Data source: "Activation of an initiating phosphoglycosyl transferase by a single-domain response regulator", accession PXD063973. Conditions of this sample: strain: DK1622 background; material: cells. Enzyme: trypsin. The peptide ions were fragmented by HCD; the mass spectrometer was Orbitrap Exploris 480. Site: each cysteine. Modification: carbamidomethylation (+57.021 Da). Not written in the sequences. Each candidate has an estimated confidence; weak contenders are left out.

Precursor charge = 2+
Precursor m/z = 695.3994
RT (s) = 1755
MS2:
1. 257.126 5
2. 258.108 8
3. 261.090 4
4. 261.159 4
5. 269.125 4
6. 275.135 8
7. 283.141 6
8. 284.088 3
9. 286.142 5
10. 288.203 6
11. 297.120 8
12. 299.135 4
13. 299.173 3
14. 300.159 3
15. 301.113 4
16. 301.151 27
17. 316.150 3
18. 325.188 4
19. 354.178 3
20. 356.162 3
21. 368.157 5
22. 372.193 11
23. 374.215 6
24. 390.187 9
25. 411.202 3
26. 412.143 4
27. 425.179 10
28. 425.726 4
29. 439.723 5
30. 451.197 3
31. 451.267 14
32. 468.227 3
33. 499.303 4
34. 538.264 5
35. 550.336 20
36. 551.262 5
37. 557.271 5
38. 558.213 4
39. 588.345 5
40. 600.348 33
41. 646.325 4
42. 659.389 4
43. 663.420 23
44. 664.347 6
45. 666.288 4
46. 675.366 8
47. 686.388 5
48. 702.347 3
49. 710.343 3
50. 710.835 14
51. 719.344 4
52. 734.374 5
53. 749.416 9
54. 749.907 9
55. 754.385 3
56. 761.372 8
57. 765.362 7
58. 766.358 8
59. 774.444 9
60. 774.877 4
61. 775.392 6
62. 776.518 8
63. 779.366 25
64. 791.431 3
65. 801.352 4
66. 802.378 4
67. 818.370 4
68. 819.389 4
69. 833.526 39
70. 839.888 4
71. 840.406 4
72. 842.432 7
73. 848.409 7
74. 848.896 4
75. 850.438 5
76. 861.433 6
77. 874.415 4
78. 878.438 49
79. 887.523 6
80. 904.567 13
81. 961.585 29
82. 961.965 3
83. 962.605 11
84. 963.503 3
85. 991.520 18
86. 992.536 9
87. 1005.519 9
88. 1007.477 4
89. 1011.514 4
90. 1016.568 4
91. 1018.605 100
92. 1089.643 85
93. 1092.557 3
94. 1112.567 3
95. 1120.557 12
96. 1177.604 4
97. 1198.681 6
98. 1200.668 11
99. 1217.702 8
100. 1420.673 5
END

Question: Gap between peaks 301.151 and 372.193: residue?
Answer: Peak-to-peak difference 71.042; matches alanine (A), residue mass 71.037.

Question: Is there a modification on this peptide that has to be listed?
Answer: Negative.

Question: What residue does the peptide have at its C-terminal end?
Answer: R (arginine).

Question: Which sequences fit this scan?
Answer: TAQAGGAGLIVYLR [0.99]

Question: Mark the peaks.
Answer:
mz,ion
257.13,int. QAG
283.14,b3-H2O
288.20,y2
299.17,int. GAGL
301.15,b3
354.18,b4-H2O
372.19,b4
411.20,b5-H2O
451.27,y3
550.34,y4
557.27,b7
663.42,y5
686.39,precursor-H2O++
710.34,b9-NH3
833.53,y7
904.57,y8
961.59,y9
1018.61,y10
1089.64,y11
1200.67,y12-NH3
1217.70,y12

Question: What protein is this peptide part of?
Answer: GTP cyclohydrolase II (MXAN_0122, Q1DG18), residues 310 to 323.